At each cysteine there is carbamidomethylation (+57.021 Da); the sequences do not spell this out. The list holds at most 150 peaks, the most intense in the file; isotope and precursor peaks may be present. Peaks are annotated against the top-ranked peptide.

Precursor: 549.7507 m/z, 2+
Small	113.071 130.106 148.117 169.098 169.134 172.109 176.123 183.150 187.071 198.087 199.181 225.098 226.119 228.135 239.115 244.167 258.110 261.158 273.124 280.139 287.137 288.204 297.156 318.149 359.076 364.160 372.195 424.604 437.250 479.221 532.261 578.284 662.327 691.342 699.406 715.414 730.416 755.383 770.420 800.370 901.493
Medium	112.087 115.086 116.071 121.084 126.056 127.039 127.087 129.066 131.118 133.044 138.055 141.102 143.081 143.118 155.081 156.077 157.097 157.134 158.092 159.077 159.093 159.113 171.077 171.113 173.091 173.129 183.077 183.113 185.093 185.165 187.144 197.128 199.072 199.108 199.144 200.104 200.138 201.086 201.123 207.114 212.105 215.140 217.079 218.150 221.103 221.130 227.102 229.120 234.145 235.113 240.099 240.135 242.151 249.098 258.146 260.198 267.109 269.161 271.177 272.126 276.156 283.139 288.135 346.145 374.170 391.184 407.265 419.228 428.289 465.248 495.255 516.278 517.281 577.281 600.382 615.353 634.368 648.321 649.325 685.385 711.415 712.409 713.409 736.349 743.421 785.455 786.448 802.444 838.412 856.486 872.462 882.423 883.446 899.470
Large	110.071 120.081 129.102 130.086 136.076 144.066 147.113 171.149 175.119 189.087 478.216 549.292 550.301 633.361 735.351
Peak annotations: imm F = 120.081 | imm F M+1 = 121.084 | y1-H2O = 129.102 | y1-NH3 = 130.086 | y1-H2O M+1 = 130.106 | y1 = 147.113 | y1 M+1 = 148.117 | a2 = 189.087 | b2-H2O = 199.072 | b2 = 217.079 | y2-H2O = 258.146 | y2 = 276.156 | y5-H2O^2 = 280.139 | b3-H2O = 346.145 | y3 = 391.184 | y4 = 478.216 | y4 M+1 = 479.221 | y5 = 577.281 | y5 M+1 = 578.284 | y6 = 648.321 | y6 M+1 = 649.325 | y7 = 735.351 | y7 M+1 = 736.349 | y8 = 882.423
Sequence: DTFSAVSDEK 99%
Elemental formula: C46H71N11O20
Monoisotopic mass: 1097.4877 Da
Precursor mass error: -0.8 ppm
Explained intensity: 31%
Bond coverage: 8 of 9
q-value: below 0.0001
Protein match: Microtubule associated protein 1B (MAP1B, A0A5F9DI35)
Protein positions: 1130-1139
Taxon: Oryctolagus cuniculus
Residues whose order the peaks leave open: D1-T2

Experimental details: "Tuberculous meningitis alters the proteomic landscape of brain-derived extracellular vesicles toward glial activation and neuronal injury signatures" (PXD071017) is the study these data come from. Biological source: Oryctolagus cuniculus. Experimental condition: material: brain-derived extracellular vesicles. The protease used was trypsin. MS/MS acquired on Orbitrap Exploris 240.